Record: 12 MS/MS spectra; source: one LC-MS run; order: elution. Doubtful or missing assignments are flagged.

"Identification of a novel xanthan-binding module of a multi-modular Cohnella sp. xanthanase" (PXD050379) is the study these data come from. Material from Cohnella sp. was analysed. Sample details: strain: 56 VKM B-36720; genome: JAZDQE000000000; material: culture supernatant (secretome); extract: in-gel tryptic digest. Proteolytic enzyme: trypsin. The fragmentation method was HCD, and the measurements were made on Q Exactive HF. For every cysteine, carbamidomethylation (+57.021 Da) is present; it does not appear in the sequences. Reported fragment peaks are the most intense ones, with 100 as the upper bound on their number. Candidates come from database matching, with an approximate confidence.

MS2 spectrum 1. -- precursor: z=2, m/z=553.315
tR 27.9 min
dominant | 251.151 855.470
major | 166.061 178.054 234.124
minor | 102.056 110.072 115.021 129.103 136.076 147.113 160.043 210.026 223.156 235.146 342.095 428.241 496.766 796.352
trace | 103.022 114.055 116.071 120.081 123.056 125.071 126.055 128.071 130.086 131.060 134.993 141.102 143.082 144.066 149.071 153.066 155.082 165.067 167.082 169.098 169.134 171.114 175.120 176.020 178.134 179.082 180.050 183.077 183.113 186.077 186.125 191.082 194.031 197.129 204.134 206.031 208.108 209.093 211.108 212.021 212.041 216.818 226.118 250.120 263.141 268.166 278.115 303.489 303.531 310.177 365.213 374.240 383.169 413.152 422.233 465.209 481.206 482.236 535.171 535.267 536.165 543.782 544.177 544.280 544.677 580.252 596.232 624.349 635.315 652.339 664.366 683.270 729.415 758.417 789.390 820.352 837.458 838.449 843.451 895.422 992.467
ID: IHPGNNVGIGK
How sure: good
Also possible: none close
Fragment matches:
m/z 147.113: y1
m/z 204.134: y2
m/z 374.240: y4
m/z 758.417: y8
m/z 855.470: y9
m/z 428.241: y9++
m/z 496.766: y10++
m/z 251.151: b2
m/z 789.390: b8
m/z 129.103: y1-H2O
m/z 130.086: y1-NH3
m/z 186.125: y2-H2O
m/z 838.449: y9-NH3
m/z 223.156: a2
m/z 383.169: int(PGNN)
m/z 482.236: int(PGNNV)
m/z 110.072: imm H

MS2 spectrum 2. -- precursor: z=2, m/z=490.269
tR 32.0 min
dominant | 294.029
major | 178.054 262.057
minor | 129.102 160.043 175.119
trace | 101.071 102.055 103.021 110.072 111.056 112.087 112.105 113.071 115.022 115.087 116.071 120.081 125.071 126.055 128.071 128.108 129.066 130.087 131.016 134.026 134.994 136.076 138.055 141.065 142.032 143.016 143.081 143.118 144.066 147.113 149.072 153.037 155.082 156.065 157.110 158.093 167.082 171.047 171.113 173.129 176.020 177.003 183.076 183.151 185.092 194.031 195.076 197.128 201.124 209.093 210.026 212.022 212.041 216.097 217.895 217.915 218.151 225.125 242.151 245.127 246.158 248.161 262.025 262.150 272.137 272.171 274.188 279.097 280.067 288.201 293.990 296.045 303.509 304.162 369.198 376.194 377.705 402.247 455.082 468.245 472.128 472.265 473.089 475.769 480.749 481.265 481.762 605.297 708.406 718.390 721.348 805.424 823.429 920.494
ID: unknown

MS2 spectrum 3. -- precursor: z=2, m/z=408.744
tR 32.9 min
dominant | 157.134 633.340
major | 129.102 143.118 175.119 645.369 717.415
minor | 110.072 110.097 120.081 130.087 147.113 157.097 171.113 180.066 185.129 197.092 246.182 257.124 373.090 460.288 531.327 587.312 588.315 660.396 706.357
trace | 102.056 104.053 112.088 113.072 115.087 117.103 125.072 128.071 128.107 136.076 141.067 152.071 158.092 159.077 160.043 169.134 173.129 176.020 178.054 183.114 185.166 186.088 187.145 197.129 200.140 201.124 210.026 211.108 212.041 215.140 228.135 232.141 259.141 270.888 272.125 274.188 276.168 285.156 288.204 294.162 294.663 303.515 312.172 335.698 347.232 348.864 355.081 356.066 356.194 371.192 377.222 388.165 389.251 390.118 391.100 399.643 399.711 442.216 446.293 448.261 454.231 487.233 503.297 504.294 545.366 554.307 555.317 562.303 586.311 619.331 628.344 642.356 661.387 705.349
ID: GINAAITR with an M+1 precursor
How sure: good
Also possible: none close
Fragment matches:
m/z 175.119: y1
m/z 276.168: y2
m/z 389.251: y3
m/z 460.288: y4
m/z 531.327: y5
m/z 645.369: y6
m/z 171.113: b2
m/z 285.156: b3
m/z 356.194: b4
m/z 158.092: y1-NH3
m/z 259.141: y2-NH3
m/z 628.344: y6-NH3
m/z 143.118: a2
m/z 112.088: imm R-NH3

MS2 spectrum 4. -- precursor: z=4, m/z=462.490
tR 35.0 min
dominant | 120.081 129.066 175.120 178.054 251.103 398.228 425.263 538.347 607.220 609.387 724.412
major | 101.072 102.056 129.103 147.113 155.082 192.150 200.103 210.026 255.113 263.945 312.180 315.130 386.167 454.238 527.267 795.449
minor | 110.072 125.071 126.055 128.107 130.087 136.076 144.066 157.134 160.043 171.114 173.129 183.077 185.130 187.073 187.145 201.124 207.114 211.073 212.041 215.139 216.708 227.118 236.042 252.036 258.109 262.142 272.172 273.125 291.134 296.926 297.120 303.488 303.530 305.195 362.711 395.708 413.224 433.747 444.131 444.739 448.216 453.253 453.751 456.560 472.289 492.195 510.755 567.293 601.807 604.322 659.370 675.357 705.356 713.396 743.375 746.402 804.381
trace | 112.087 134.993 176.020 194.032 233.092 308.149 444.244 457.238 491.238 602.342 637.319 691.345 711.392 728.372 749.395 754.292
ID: FSKHDLVTEVDKGSER
How sure: good
Also possible: none close
Fragment matches:
m/z 175.120: y1
m/z 448.216: y4
m/z 691.345: y6
m/z 395.708: y7++
m/z 510.755: y9++
m/z 567.293: y15+++
m/z 308.149: b5++
m/z 728.372: b6
m/z 207.114: a2
m/z 102.056: imm E
m/z 110.072: imm H
m/z 112.087: imm R-NH3
m/z 120.081: imm F

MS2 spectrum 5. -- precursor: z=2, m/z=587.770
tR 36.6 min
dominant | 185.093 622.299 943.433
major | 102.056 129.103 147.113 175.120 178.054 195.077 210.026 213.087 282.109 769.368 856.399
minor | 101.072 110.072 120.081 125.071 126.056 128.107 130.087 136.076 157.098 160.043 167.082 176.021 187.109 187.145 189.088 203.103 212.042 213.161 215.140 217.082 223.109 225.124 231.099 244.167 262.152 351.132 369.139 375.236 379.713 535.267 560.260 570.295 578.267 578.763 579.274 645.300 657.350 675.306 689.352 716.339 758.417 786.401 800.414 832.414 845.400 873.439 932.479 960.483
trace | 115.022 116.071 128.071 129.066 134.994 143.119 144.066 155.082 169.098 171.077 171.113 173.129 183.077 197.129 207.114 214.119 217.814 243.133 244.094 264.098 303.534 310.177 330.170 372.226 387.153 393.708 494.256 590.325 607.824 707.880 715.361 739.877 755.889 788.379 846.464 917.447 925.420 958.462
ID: QEEIDSYYK
How sure: speculative
Also possible: none close
Fragment matches:
m/z 147.113: y1
m/z 310.177: y2
m/z 675.306: y5
m/z 788.379: y6
m/z 387.153: b3
m/z 129.103: y1-H2O
m/z 130.087: y1-NH3
m/z 369.139: b3-H2O
m/z 101.072: a1
m/z 578.763: parent-H2O++
m/z 102.056: imm E
m/z 136.076: imm Y

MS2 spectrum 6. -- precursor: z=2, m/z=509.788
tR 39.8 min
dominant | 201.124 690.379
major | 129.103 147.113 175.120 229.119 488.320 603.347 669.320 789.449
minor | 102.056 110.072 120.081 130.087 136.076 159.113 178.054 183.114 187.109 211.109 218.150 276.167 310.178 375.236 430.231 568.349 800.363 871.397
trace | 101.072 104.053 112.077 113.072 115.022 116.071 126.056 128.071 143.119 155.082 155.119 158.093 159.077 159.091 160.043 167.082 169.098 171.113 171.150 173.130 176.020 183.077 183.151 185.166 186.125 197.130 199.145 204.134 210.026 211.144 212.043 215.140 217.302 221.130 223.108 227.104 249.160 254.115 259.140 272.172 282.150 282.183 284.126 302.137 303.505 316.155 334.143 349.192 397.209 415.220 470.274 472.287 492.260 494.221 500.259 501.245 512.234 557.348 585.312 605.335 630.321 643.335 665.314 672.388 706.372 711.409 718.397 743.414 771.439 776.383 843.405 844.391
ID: no reliable match

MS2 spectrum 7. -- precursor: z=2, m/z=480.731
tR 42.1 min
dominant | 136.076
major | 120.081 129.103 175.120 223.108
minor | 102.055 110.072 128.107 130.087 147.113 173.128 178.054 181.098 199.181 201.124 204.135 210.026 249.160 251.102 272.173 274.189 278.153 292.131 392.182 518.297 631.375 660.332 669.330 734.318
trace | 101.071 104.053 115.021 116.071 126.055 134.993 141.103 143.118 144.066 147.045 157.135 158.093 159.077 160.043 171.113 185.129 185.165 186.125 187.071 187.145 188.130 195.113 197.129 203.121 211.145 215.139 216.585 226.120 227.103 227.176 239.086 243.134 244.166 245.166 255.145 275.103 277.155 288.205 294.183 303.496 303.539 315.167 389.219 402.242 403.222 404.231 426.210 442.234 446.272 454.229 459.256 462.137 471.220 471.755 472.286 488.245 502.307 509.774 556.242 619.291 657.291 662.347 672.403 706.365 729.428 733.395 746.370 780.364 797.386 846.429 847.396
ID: YQLYDMK
How sure: fair
Also possible: none close
Fragment matches:
m/z 147.113: y1
m/z 278.153: y2
m/z 556.242: y4
m/z 669.330: y5
m/z 797.386: y6
m/z 292.131: b2
m/z 129.103: y1-H2O
m/z 130.087: y1-NH3
m/z 780.364: y6-NH3
m/z 275.103: b2-NH3
m/z 392.182: int(LYD)
m/z 101.071: imm Q
m/z 104.053: imm M
m/z 136.076: imm Y

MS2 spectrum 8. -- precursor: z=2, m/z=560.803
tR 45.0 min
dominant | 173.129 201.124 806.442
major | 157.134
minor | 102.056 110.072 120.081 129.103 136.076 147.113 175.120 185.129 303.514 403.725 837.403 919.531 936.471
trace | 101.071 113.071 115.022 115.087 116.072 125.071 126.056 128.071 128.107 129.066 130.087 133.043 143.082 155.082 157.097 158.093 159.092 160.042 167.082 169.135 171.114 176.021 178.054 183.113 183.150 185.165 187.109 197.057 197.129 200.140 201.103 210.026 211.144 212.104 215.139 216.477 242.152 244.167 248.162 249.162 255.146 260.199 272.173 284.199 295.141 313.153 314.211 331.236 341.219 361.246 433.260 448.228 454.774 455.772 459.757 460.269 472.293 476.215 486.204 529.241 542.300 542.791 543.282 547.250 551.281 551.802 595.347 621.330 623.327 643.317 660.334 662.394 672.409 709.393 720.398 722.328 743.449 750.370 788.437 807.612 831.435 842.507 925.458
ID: AIVSEMELTK
How sure: good
Also possible: none close
Fragment matches:
m/z 147.113: y1
m/z 248.162: y2
m/z 361.246: y3
m/z 621.330: y5
m/z 750.370: y6
m/z 837.403: y7
m/z 936.471: y8
m/z 185.129: b2
m/z 284.199: b3
m/z 129.103: y1-H2O
m/z 130.087: y1-NH3
m/z 157.134: a2
m/z 551.802: parent-H2O++
m/z 102.056: imm E
Probable second peptide in the scan: HVPVCEIQPYEALK/3 at m/z 561.63, with y2 260.199, y3 331.236, b4 433.260, y6 720.398, b6 722.328

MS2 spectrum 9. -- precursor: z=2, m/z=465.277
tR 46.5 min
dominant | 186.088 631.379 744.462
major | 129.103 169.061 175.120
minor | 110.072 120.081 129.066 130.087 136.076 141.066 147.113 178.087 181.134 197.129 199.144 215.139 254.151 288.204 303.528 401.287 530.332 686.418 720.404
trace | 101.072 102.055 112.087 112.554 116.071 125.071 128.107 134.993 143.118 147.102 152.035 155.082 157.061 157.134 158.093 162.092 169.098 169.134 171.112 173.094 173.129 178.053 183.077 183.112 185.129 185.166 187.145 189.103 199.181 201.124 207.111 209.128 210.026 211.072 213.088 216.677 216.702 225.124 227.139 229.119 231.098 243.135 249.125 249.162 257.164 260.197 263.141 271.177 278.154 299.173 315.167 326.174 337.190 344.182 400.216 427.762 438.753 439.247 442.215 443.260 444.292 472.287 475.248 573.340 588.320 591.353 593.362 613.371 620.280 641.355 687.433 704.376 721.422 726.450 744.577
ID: GQLTEILR
How sure: good
Also possible: none close
Fragment matches:
m/z 175.120: y1
m/z 288.204: y2
m/z 401.287: y3
m/z 530.332: y4
m/z 631.379: y5
m/z 744.462: y6
m/z 186.088: b2
m/z 299.173: b3
m/z 400.216: b4
m/z 613.371: y5-H2O
m/z 726.450: y6-H2O
m/z 427.762: y7-H2O++
m/z 169.061: b2-NH3
m/z 158.093: a2
m/z 271.177: a3
m/z 187.145: int(LT-CO)
m/z 197.129: int(LT-H2O)
m/z 213.088: int(TE-H2O)
m/z 215.139: int(LT)
m/z 225.124: int(EI-H2O)
m/z 231.098: int(TE)
m/z 243.135: int(EI)
m/z 326.174: int(LTE-H2O)
m/z 344.182: int(LTE)
m/z 101.072: imm Q
m/z 102.055: imm E
m/z 112.087: imm R-NH3

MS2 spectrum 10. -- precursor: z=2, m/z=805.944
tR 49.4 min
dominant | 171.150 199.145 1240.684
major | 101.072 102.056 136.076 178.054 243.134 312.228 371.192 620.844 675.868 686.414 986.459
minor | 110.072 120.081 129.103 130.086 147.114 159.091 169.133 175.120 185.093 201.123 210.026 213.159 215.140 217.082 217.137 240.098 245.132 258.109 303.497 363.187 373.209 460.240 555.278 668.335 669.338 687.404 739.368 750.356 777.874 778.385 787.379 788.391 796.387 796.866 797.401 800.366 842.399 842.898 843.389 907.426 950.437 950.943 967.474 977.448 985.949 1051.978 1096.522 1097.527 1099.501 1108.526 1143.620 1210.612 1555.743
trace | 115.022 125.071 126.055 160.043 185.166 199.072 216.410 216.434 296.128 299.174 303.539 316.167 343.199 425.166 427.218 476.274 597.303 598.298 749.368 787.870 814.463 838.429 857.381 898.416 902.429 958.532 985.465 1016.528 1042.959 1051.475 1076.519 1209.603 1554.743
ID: IEQPSELQPILSEK
How sure: good
Also possible: none close
Fragment matches:
m/z 147.114: y1
m/z 363.187: y3
m/z 476.274: y4
m/z 686.414: y6
m/z 814.463: y7
m/z 1143.620: y10
m/z 1240.684: y11
m/z 620.844: y11++
m/z 243.134: b2
m/z 371.192: b3
m/z 555.278: b5
m/z 797.401: b7
m/z 129.103: y1-H2O
m/z 130.086: y1-NH3
m/z 675.868: y12-H2O++
m/z 215.140: a2
m/z 343.199: a3
m/z 427.218: int(PSEL)
m/z 101.072: imm Q
m/z 102.056: imm E
Probable second peptide in the scan: VVLMASEEGGTEIEEVAAHSPEK/3 at m/z 804.73, with b2 199.145, b3 312.228, y3 373.209, y4 460.240, y5 597.303, y6 668.335, y10 1096.522

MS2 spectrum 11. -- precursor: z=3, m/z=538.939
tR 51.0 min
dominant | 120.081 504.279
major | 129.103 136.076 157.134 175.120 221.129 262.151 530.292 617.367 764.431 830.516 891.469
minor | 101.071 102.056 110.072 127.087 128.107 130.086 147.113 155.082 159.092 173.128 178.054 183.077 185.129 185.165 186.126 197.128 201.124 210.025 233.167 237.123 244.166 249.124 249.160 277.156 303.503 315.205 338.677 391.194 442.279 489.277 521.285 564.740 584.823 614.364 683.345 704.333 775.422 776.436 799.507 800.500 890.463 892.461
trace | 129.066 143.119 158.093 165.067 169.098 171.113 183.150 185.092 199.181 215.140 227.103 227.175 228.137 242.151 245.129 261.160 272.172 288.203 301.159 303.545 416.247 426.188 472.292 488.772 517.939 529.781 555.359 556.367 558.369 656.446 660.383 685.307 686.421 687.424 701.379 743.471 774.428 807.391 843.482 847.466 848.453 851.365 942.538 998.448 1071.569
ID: GKSGENFMFLLESR
How sure: good
Also possible: none close
Fragment matches:
m/z 175.120: y1
m/z 262.151: y2
m/z 391.194: y3
m/z 504.279: y4
m/z 617.367: y5
m/z 764.431: y6
m/z 186.126: b2
m/z 851.365: b8
m/z 426.188: b8++
m/z 998.448: b9
m/z 158.093: y1-NH3
m/z 245.129: y2-NH3
m/z 169.098: b2-NH3
m/z 102.056: imm E
m/z 120.081: imm F

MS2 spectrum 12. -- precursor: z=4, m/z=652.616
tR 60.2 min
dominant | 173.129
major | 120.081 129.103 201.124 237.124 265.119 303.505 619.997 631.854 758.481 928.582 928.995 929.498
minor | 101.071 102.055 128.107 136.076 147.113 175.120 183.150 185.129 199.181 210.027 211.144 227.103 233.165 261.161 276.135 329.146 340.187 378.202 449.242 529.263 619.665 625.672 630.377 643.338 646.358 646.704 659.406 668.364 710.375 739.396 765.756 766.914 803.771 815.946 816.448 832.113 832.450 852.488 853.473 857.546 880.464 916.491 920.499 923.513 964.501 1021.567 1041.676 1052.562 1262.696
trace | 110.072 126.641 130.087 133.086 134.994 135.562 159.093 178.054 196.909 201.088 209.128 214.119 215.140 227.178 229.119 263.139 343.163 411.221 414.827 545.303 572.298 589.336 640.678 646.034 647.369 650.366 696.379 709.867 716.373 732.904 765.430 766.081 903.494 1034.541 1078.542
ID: ISLFQSKVEIAEPLEALAETYKK
How sure: firm
Also possible: none close
Fragment matches:
m/z 147.113: y1
m/z 668.364: y5
m/z 739.396: y6
m/z 852.488: y7
m/z 923.513: y8
m/z 1052.562: y9
m/z 1262.696: y11
m/z 631.854: y11++
m/z 696.379: y12++
m/z 832.113: y22+++
m/z 201.124: b2
m/z 589.336: b5
m/z 129.103: y1-H2O
m/z 130.087: y1-NH3
m/z 261.161: y4-H2O++
m/z 1034.541: y9-H2O
m/z 572.298: b5-NH3
m/z 173.129: a2
m/z 340.187: int(EPL)
m/z 411.221: int(IAEP)
m/z 101.071: imm Q
m/z 102.055: imm E
m/z 120.081: imm F
m/z 136.076: imm Y
m/z 832.450: y22+++ iso1
Probable second peptide in the scan: TYLAVVSAVAALK/2 at m/z 653.40, with b2 265.119, b3 378.202, b4 449.242, y7 659.406, y8 758.481, y9 857.546, y10 928.582